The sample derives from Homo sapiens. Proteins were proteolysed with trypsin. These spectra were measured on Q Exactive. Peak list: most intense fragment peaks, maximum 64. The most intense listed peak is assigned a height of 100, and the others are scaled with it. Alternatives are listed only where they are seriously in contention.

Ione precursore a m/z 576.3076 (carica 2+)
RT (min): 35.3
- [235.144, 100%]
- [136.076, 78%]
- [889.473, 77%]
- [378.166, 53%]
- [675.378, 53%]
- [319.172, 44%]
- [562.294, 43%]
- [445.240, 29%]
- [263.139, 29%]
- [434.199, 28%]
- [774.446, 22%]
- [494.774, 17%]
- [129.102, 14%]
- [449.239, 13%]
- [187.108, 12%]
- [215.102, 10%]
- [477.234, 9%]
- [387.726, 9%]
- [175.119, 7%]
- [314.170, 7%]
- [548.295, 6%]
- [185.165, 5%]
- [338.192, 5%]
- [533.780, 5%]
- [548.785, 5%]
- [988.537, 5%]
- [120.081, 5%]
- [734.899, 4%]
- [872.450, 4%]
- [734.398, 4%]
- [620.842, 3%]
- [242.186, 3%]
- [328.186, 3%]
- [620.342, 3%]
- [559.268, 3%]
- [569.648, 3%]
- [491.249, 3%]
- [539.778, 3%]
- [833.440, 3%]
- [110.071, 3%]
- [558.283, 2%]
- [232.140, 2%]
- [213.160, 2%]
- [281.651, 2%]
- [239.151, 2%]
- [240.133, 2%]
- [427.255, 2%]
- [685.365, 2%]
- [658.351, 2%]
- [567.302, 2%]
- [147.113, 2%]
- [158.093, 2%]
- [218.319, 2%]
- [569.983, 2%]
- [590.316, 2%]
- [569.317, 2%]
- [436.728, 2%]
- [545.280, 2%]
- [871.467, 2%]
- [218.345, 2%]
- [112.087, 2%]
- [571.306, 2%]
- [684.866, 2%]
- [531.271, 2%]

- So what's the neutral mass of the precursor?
  M = (m/z − 1.00728) × 2 = 1150.601 Da.

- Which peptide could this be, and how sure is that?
  1. YVDVLKDSGR: 99%

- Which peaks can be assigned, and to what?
  235.144 a2, 136.076 immonium Y, 889.473 y8, 378.166 b3, 675.378 y6, 319.172 y3, 562.294 y5, 445.240 y8++, 263.139 b2, 434.199 y4, 774.446 y7, 494.774 y9++, 449.239 a4, 187.108 internal VD-CO, 215.102 internal VD, 477.234 b4, 387.726 y7++, 175.119 y1, 314.170 internal VDV, 185.165 internal VL-CO, 338.192 y6++, 988.537 y9, 872.450 y8-NH3, 242.186 internal LK, 328.186 internal DVL, 833.440 b7, 232.140 y2, 213.160 internal VL, 281.651 y5++, 427.255 internal VDVL, 658.351 y6-NH3, 567.302 precursor-H2O++, 158.093 y1-NH3, 590.316 b5, 436.728 y8-NH3++, 871.467 y8-H2O, 112.087 immonium R-NH3

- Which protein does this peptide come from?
  Apolipoprotein A-I (APOA1, P02647), residues 42 to 51.

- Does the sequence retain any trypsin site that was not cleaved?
  1 left uncut: after K6.

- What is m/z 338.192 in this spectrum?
  Identity of m/z 338.192: y6++ - the last 6 residues (LKDSGR), charge 2+.

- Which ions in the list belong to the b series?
  b2, b3, b4, b5 and b7.